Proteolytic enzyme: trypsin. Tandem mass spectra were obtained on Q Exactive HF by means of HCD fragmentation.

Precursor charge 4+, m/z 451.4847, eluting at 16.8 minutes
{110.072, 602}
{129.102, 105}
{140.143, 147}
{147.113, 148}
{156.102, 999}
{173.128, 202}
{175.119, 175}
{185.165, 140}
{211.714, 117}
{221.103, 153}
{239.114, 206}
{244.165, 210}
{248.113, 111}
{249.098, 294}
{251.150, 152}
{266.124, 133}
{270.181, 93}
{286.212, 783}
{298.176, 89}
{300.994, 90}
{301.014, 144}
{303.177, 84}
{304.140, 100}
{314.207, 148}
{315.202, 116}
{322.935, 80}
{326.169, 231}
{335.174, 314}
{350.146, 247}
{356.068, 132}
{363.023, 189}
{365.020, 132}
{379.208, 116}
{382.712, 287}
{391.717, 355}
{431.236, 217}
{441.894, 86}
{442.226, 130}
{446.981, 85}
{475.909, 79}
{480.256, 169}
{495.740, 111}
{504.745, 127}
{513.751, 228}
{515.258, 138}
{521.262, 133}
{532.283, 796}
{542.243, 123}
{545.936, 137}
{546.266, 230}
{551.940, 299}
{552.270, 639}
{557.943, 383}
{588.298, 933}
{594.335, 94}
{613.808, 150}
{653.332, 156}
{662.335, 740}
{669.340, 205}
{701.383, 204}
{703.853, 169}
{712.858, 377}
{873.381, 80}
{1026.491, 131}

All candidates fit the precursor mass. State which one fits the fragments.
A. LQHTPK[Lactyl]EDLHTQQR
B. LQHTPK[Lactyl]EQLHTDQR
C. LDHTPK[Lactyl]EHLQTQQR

Answer: A

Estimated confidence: 90%
Fragment matches: 110.07 = H immonium | 175.12 = y1 | 221.10 = internal HT-H2O | 239.11 = internal HT | 251.15 = internal LH | 266.12 = internal QH | 270.18 = internal PK[Lactyl]-CO | 298.18 = internal PK[Lactyl] | 303.18 = y2 | 326.17 = y5-H2O++ | 335.17 = y5++ | 379.21 = b3 | 382.71 = y6-H2O++ | 391.72 = y6++ | 431.24 = y3 | 441.89 = y10+++ | 442.23 = y10+++ 13C | 446.98 = precursor-H2O++++ | 480.26 = b4 | 504.75 = y8-H2O++ | 513.75 = y8++ | 515.26 = y4-NH3 | 521.26 = y12+++ | 532.28 = y4 | 542.24 = internal PK[Lactyl]ED | 613.81 = y9++ | 653.33 = y10-H2O++ | 662.34 = y10++ | 669.34 = y5 | 703.85 = y11-H2O++ | 712.86 = y11++ | 1026.49 = y8